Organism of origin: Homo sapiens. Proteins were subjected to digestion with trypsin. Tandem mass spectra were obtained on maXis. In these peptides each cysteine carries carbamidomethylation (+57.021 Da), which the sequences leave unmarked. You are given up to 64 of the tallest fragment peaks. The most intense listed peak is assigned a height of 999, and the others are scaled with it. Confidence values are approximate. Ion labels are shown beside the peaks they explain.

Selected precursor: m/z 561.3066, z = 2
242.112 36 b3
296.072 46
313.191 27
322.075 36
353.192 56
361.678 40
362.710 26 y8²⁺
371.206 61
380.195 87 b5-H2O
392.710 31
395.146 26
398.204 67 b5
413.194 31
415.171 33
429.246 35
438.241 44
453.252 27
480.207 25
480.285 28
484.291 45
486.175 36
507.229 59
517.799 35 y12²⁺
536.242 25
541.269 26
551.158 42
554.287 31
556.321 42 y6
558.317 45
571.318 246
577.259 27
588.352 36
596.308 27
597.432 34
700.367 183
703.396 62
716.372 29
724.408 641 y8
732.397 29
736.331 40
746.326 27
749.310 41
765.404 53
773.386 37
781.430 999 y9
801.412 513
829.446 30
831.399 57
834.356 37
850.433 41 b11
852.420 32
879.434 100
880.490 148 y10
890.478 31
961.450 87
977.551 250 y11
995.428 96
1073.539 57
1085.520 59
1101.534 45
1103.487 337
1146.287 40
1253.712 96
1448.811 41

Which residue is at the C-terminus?
Residue: arginine (R).

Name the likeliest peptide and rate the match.
SGPVGPAGAVGPR, very strong, 99%

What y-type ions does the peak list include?
y6, y8, y9, y10, y11 and y12.

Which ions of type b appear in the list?
b3, b5 and b11.

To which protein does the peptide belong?
Collagen alpha-2(I) chain (COL1A2, P08123), residues 984 to 996.